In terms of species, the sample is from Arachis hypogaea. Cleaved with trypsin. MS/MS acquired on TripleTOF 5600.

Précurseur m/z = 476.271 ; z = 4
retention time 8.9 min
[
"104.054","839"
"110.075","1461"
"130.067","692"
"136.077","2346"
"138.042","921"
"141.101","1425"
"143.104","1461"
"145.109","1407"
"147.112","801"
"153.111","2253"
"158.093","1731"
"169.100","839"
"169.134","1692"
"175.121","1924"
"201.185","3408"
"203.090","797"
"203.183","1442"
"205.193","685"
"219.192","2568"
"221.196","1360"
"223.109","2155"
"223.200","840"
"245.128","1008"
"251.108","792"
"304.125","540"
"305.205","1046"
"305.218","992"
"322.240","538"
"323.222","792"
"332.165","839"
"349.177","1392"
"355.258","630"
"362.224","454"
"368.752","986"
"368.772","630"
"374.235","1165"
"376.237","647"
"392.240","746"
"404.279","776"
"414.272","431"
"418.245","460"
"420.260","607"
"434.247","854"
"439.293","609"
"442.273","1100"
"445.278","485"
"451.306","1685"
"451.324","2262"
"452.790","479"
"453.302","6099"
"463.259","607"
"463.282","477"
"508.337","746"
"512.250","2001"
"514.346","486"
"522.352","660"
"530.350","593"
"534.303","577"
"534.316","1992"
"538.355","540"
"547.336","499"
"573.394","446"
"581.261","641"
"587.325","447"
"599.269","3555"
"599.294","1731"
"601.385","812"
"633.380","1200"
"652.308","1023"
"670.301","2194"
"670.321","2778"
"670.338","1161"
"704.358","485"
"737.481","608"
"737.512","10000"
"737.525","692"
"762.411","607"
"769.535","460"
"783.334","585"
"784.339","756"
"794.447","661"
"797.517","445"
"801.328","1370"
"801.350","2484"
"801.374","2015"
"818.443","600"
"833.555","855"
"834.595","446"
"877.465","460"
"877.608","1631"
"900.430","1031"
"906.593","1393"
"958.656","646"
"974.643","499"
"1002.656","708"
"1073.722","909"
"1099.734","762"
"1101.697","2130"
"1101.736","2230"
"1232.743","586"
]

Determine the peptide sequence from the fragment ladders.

The uncharged mass of the precursor at m/z 476.271 (4+) is 1901.055 Da.

y series read C-terminus first; origin at water plus a proton (19.018):
y1 175.121: +156.103 = R
y3 349.177: +174.056 = a gap consistent with S + S
y4 512.250: +163.073 = Y
y5 599.269: +87.019 = S
y6 670.321: +71.052 = A
y7 801.350: +131.029 = M
y8 900.430: +99.080 = V
Going from the last y ion to the whole peptide (MH+): 1001.63 = a gap, left open

b series, read from the N-terminus, beginning at a proton (1.007):
b1 737.512: +736.505 = K(+304.21) with the terminal +304.21
b 1002.656: +265.144 = a gap, left open
b 1101.736: +99.080 = V

These singly charged ions give only part of the sequence: (+304.21)-K(+304.21){265.144}VMASY{174.056}R.

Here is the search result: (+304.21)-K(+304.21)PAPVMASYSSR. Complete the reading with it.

265.144: PAP, 265.143 by calculation
174.056: SS, 174.064 by calculation
The peptide's calculated mass is 1901.065 Da.

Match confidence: 99%
Marked peaks:
Imm-M 104.054
Imm-Y 136.077
y_1-NH3 158.093
y_1 175.121
y_2-NH3 245.128
y_3 349.177
b_3(2+) 453.302
y_4 512.250
y_5-H2O 581.261
y_5 599.269
y_6-H2O 652.308
y_6 670.321
b_1 737.512
y_7-H2O 783.334
y_7-NH3 784.339
y_7 801.350
a_3 877.608
y_8 900.430
b_4 1002.656
a_5 1073.722
b_5 1101.736
b_6 1232.743